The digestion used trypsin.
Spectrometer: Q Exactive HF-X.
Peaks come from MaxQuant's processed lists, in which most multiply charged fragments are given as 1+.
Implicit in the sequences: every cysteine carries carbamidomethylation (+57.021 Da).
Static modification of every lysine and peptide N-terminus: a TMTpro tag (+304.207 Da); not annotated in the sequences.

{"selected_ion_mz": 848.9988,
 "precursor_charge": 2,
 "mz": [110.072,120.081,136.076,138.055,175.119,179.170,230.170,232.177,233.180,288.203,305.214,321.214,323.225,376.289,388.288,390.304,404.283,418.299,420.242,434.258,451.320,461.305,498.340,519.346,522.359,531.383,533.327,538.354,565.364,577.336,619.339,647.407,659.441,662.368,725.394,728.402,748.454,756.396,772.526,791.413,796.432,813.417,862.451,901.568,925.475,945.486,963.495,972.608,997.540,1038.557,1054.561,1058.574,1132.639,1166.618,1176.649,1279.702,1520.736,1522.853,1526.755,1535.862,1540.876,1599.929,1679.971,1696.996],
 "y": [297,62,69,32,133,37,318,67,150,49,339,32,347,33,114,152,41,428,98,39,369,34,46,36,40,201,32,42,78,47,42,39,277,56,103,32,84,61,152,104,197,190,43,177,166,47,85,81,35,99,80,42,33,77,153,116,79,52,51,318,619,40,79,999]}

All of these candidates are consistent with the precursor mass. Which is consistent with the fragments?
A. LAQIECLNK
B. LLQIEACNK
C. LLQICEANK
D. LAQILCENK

B
Matched b and y ions stand at 5 for A, 15 for B, 11 for C and 5 for D.

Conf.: firm, 99%
Identified fragments: 305.214 is intact tag | 390.304 is a1 | 418.299 is b1 | 451.320 is y1 | 531.383 is b2 | 565.364 is y2 | 659.441 is b3 | 725.394 is y3 | 772.526 is b4 | 796.432 is y4 | 901.568 is b5 | 925.475 is y5 | 972.608 is b6 | 1038.557 is y6 | 1132.639 is b7 | 1166.618 is y7 | 1279.702 is y8 | 1696.996 is precursor